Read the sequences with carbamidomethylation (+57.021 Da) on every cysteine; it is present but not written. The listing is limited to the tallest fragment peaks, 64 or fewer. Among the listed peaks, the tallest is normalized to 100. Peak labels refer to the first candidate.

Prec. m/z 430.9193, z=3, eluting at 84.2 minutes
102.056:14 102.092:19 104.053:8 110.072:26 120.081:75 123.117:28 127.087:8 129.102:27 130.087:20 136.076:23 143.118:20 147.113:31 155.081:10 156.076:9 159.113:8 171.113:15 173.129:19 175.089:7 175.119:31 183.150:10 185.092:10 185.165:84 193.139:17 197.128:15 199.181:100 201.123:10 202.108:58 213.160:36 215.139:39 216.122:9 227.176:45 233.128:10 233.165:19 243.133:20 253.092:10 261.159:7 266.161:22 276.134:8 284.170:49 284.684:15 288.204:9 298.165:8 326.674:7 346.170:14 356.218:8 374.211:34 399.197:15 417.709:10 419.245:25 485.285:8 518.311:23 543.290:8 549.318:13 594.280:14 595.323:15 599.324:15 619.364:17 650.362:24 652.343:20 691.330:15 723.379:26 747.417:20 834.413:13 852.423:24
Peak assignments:
y1: 147.11
y2: 284.17
y3: 399.20
y5: 595.32
y5²⁺: 298.17
y6: 652.34
y6²⁺: 326.67
y7: 723.38
y8: 852.42
b2: 213.16
y1-H2O: 129.10
y1-NH3: 130.09
y2-H2O: 266.16
y8-H2O: 834.41
y8-H2O²⁺: 417.71
a2: 185.17
int. LIE: 356.22
immonium E: 102.06
immonium H: 110.07
Putative IDs:
1. VLLIEAGPVDHK: 0.99
Mods: none; Chemical formula: C59H99N15O17; Calculated mass: 1289.7343 Da; Mass error: +1.3 ppm; Explained intensity: 33%; Backbone bonds with an ion: 8 of 11; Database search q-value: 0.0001; Residues whose order the peaks leave open: V1-L2, P8-V9

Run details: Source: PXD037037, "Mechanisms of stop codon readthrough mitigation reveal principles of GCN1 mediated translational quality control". Organisms in this study: Caenorhabditis elegans and Homo sapiens. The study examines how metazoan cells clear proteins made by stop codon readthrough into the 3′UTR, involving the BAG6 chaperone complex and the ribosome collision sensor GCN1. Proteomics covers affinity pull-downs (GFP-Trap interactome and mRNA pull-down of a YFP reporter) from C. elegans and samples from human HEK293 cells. Enzyme used for proteolysis: trypsin. Spectra from Q Exactive HF, fragmentation method HCD.